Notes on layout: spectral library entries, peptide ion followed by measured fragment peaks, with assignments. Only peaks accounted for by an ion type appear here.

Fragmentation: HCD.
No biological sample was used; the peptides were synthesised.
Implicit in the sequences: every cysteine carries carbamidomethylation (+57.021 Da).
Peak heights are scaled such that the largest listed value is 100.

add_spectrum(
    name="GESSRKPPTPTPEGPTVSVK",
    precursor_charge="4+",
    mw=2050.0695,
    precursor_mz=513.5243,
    peakList=[(127.09, 14, "int. GP-CO"), (129.10, 82, "y1-H2O"), (130.09, 29, "y1-NH3"), (147.11, 51, "y1"), (155.08, 17, "int. GP"), (159.08, 24, "a2"), (171.11, 30, "int. PT-CO"), (173.13, 14, "int. TV-CO"), (181.10, 16, "int. PT-H2O"), (187.07, 17, "b2"), (199.11, 38, "int. PT"), (201.12, 10, "int. TV"), (227.10, 29, "int. PE"), (246.18, 13, "y2"), (256.13, 12, "int. GPT"), (284.13, 20, "int. PEG"), (315.69, 33, "y6^2"), (333.21, 57, "y3"), (432.28, 33, "y4"), (448.25, 15, "y9-H2O^2"), (448.74, 18, "y9-NH3^2"), (461.74, 27, "b9-H2O^2"), (470.75, 44, "b9^2"), (515.32, 13, "y5-H2O"), (517.24, 15, "b5"), (519.27, 14, "b10^2"), (533.33, 55, "y5"), (547.79, 25, "y11-NH3^2"), (560.79, 100, "b11-H2O^2"), (569.80, 79, "b11^2"), (630.38, 33, "y6"), (645.33, 19, "b6"), (669.39, 19, "y7-H2O"), (687.40, 53, "y7"), (711.35, 16, "b14^2"), (798.43, 12, "y8-H2O"), (816.44, 14, "y8"), (913.50, 17, "y9"), (922.47, 13, "b9-H2O")]
)
Confidence in the match: 0.99

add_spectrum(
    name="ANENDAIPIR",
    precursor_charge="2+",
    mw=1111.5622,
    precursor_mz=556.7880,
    peakList=[(169.06, 4, "b2-NH3"), (175.12, 8, "y1"), (186.09, 15, "b2"), (244.09, 3, "int. NE"), (298.10, 5, "b3-NH3"), (315.13, 8, "b3"), (385.26, 100, "y3"), (412.15, 5, "b4-NH3"), (498.34, 16, "y4"), (521.27, 3, "y9^2"), (527.17, 7, "b5-NH3"), (544.20, 5, "b5"), (548.28, 14, "prec-NH3^2"), (569.38, 17, "y5"), (597.23, 2, "b6-H2O"), (598.21, 10, "b6-NH3"), (615.24, 5, "b6"), (684.40, 14, "y6"), (700.33, 2, "a7"), (711.29, 12, "b7-NH3"), (728.32, 12, "b7"), (798.45, 24, "y7"), (910.46, 2, "y8-NH3"), (927.49, 19, "y8")]
)
Confidence in the match: 0.99

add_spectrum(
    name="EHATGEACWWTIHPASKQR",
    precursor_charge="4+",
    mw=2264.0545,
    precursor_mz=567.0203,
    peakList=[(110.07, 25, "Imm-H"), (133.04, 26, "Imm-C(cam)"), (159.09, 78, "Imm-W"), (175.12, 10, "y1"), (249.10, 7, "b2-H2O"), (251.15, 7, "int. IH"), (267.11, 11, "b2"), (338.14, 13, "b3"), (343.70, 15, "y6^2"), (348.65, 5, "b7^2"), (352.20, 12, "int. TIH"), (403.22, 14, "y7-H2O^2"), (412.23, 33, "y7^2"), (421.18, 5, "b4-H2O"), (439.19, 4, "b4"), (468.77, 7, "y8^2"), (478.21, 5, "b5-H2O"), (510.28, 8, "y9-H2O^2"), (519.30, 45, "y9^2"), (538.28, 10, "int. WTIH"), (589.34, 8, "y5"), (603.33, 7, "y10-H2O^2"), (603.83, 10, "y10-NH3^2"), (607.24, 11, "b6-H2O"), (612.33, 83, "y10^2"), (625.25, 29, "b6"), (678.28, 11, "b7-H2O"), (686.39, 100, "y6"), (696.28, 27, "b7"), (696.86, 7, "y11-NH3^2"), (705.38, 36, "y11^2"), (785.39, 9, "y12^2"), (823.45, 32, "y7"), (838.31, 6, "b8-H2O"), (856.32, 26, "b8"), (936.54, 8, "y8"), (1037.58, 9, "y9"), (1042.40, 5, "b9")]
)
Confidence in the match: 0.99